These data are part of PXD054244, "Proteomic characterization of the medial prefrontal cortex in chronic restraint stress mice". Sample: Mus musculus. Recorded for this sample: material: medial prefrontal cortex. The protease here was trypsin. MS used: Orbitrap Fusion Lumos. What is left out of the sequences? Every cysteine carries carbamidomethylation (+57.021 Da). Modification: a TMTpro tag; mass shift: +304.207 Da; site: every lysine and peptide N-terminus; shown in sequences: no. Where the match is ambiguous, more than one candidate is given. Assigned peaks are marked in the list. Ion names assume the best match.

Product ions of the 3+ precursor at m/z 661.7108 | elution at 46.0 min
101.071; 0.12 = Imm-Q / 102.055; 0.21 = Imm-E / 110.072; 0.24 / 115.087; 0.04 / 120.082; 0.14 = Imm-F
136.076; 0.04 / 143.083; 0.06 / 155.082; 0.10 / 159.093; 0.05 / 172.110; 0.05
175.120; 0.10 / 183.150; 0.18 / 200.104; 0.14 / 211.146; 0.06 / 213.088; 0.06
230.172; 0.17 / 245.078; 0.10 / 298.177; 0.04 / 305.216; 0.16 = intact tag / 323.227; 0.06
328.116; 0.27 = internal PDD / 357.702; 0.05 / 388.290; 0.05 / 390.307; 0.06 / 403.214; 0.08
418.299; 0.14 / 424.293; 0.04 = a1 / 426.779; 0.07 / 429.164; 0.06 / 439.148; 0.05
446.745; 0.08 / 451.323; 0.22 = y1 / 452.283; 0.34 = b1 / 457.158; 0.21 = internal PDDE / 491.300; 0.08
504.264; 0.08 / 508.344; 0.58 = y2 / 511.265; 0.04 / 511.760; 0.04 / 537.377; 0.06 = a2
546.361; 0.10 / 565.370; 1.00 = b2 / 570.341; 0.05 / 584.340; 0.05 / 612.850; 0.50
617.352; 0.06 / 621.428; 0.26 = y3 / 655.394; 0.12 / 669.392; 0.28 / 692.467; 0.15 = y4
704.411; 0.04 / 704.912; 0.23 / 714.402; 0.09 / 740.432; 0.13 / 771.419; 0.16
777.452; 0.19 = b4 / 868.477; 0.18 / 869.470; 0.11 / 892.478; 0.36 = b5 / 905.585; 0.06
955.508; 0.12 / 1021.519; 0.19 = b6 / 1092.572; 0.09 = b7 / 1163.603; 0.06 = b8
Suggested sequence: FLPDDEAAQALGK, 0.99
Chemical formula: C77[13C]14H145N17[15N]4O27; Intensity explained: 50%; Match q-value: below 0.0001; Precursor neutral mass: 1982.111 Da
Apparently also in the isolation window: KDEWGLAAPISPGPLTPMR/4 at m/z 661.88, with y1 (175.120); y3 (403.214); y4 (504.264); y5 (617.352); y6 (714.402); y7 (771.419); y8 (868.477); y9 (955.508)